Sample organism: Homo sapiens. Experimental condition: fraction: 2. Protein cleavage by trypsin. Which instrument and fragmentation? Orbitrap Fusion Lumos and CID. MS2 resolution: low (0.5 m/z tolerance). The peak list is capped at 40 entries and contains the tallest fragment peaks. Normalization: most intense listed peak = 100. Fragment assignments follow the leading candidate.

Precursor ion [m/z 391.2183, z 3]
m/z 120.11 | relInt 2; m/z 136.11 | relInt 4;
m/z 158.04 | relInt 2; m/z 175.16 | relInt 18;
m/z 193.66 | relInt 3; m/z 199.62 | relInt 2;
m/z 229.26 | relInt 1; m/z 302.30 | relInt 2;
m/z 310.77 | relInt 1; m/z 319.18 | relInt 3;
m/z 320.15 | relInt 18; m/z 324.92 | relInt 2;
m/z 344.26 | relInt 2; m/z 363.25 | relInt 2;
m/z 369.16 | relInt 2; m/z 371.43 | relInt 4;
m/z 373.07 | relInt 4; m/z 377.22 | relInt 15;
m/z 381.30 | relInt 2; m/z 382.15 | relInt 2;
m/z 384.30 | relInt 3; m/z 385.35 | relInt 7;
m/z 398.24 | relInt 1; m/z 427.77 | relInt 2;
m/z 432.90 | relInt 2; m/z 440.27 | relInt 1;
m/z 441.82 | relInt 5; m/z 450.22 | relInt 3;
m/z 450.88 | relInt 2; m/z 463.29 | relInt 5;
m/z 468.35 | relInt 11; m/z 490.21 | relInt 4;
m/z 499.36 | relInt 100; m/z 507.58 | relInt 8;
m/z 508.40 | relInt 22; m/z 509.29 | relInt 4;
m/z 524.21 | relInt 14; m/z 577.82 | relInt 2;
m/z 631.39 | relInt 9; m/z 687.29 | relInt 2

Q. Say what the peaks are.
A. y1 +R = 175.16; y3 +SD = 377.22; y4 +F = 524.21; y5 +Y = 687.29; b1++ +(+229.16)-R = 193.66; b3++ +VY = 324.92; b5++ +FS = 441.82; b6++ +D = 499.36; y1-NH3 = 158.04; b2-NH3 = 468.35; b3-NH3 = 631.39; immonium F = 120.11; immonium Y = 136.11

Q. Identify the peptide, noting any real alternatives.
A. (+229.16)-RVYFSDR (confidence 99%)

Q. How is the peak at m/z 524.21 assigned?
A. The identity of the m/z 524.21 peak is y4: the last 4 residues (FSDR), charge 1+.

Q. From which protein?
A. Cilia- and flagella-associated protein 20 (CFAP20, Q9Y6A4), residues 164 to 170.

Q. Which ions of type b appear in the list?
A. b1, b3, b5 and b6.